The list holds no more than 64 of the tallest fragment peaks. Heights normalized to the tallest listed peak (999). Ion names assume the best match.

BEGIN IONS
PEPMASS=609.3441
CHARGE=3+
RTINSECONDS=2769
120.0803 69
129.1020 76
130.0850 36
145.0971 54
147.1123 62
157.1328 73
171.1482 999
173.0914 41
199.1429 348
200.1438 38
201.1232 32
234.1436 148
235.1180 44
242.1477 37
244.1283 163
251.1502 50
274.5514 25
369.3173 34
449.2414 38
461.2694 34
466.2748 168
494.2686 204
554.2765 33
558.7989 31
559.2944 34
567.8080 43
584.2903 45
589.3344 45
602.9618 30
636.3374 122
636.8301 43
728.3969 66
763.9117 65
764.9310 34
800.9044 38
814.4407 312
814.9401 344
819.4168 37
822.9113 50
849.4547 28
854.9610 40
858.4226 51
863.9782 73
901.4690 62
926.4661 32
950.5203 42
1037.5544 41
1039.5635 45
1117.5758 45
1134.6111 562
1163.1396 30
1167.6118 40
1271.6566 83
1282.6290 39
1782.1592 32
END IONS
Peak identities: y1 +K (147.1123) | y2 +S (234.1436) | y4 +NI (461.2694) | y5 +Q (589.3344) | y8 +TFL (950.5203) | y9 +S (1037.5544) | y10 +P (1134.6111) | y10++ (567.8080) | y11 +H (1271.6566) | y11++ (636.3374) | y13++ +AL (728.3969) | y14++ +A (763.9117) | y15++ +T (814.4407) | y16++ +V (863.9782) | b2 +VV (199.1429) | y1-H2O (129.1020) | y1-NH3 (130.0850) | y10-NH3 (1117.5758) | y10-H2O++ (558.7989) | y10-NH3++ (559.2944) | y16-H2O++ (854.9610) | a2 (171.1482) | internal TA-CO (145.0971) | internal TA (173.0914) | internal VT (201.1232) | internal HP (235.1180) | internal LQ (242.1477) | internal TAA (244.1283) | internal LH (251.1502) | imm(F) (120.0803) | b2 isotope (200.1438) | y15++ isotope (814.9401)
Top hit: VVTAALHPSTFLQNISK
ID confidence: 99%
Next best: none
Theoretical neutral mass: 1825.0098 Da
Cleavages seen: 12 of 16
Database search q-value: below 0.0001
Protein: UDENN FNIP1/2-type domain-containing protein (fnip-2, H2L0I8)
Species: Caenorhabditis elegans
Order not shown by the fragments: A5-L6, T10-L12, N14-I15

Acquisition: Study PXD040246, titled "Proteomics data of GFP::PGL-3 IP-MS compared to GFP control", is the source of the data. Material from Caenorhabditis elegans was analysed. Conditions of this sample: material: embryos; treatment: heat stress (26 °C); extract: GFP-Trap immunoprecipitation. Cleaved with trypsin. Spectra from Orbitrap Exploris 480, fragmentation method HCD.